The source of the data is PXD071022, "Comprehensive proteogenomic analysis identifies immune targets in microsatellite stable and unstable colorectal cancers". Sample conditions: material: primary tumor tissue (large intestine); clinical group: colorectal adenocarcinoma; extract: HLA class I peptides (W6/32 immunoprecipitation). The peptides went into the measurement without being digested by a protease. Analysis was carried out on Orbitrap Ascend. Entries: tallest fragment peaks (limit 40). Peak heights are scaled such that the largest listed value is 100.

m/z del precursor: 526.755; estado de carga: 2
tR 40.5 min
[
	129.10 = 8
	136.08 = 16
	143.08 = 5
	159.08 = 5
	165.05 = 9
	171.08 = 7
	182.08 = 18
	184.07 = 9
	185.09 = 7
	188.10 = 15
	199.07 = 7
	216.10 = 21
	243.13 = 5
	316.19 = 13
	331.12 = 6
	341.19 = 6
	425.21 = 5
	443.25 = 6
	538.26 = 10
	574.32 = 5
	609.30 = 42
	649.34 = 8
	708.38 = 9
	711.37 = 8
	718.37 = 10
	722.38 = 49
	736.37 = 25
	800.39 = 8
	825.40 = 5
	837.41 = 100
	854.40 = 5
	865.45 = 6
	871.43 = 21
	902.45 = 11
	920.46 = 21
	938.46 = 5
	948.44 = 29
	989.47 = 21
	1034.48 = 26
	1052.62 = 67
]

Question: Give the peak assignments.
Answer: Imm-Y 136.08, y1 182.08, a2 188.10, b2-NH3 199.07, b2 216.10, b3 331.12, y4 538.26, y5 609.30, y6 722.38, b7 800.39, y7 837.41, b8-NH3 854.40, b8 871.43, y8 938.46

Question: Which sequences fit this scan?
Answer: NTDLAREAY (99%)

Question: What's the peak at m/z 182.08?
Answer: The m/z 182.08 peak is y1, meaning the last residue (Y), charge 1+.

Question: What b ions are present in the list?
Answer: b2, b3, b7 and b8.

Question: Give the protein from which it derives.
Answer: Dynein axonemal heavy chain 2 (DNAH2, Q9P225), residues 3599 to 3607.

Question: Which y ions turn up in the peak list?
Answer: y1, y4, y5, y6, y7 and y8.